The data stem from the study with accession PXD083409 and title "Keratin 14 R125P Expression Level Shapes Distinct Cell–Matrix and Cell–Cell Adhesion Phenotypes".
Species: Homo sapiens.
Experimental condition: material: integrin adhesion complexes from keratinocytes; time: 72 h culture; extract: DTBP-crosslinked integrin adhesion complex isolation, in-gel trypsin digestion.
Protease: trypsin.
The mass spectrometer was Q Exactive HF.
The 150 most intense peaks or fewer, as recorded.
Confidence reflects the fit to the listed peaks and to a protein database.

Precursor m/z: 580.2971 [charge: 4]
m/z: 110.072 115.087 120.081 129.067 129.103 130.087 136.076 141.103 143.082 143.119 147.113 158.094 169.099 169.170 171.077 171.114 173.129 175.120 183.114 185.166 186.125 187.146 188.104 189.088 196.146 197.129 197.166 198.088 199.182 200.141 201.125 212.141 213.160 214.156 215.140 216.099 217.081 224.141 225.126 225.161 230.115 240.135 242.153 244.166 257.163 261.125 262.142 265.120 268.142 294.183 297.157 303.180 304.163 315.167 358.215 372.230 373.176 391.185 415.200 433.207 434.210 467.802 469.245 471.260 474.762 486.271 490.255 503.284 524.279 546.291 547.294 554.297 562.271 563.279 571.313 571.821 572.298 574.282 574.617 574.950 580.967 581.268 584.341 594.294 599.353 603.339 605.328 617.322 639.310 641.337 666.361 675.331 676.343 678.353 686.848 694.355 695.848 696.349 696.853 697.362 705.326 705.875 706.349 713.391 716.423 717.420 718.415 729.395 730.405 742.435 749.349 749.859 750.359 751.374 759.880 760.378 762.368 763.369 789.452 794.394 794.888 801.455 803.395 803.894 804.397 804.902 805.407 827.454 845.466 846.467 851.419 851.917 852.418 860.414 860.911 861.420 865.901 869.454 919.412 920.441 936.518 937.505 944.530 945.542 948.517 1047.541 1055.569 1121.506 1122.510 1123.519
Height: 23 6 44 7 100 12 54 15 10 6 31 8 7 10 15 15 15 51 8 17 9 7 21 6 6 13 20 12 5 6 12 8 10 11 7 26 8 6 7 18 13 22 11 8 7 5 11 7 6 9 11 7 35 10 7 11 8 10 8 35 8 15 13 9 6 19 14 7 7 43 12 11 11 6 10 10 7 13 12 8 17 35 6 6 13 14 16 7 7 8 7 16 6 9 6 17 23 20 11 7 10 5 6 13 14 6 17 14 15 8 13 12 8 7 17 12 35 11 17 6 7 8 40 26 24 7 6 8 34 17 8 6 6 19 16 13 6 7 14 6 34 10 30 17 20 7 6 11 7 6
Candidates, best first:
#1 AK[Carbamidomethyl]TQINSQLRPMMSELEER (prob. 65%)
#2 [Carbamidomethyl]-AKTQINSQLRPMMSELEER (prob. 20%)
Positional isomers that this scan does not fully resolve.
Protein match: Laminin subunit gamma-2 (LAMC2, Q13753) | Location: 1130-1148 | Measured neutral mass: 2317.159 Da
Assigned peaks for the leading candidate:
y1	175.120
b2-H2O++	120.081
y4	546.291
y13++	803.395
y2	304.163
y3	433.207
y6	762.368
y13++ M+1	803.894
y13++ M+2	804.397
y11++	695.848
b2-NH3	240.135
y11++ M+1	696.349
y14++	860.414
b4	486.271
y12++	759.880
y5	675.331
y14++ M+1	860.911
y14++ M+2	861.420
b6	713.391
b5	599.353
b4-NH3	469.245
y12++ M+1	760.378
y4 M+1	547.294
y9	1121.506
y11++ M+2	696.853
y6 M+1	763.369
INS-H2O internal	297.157
INS internal	315.167
y3 M+1	434.210
y1-NH3	158.094
y14-H2O++	851.419
y6-NH3++	373.176
y3-H2O	415.200
y12-NH3++	751.374
y10++	639.310
b2	257.163
y9 M+1	1122.510
y13++ M+3	804.902
b3	358.215
y13-NH3++	794.888
y14-H2O++ M+2	852.418
y13-H2O++	794.394
y14-H2O++ M+1	851.917
y9 M+2	1123.519
y11-H2O++	686.848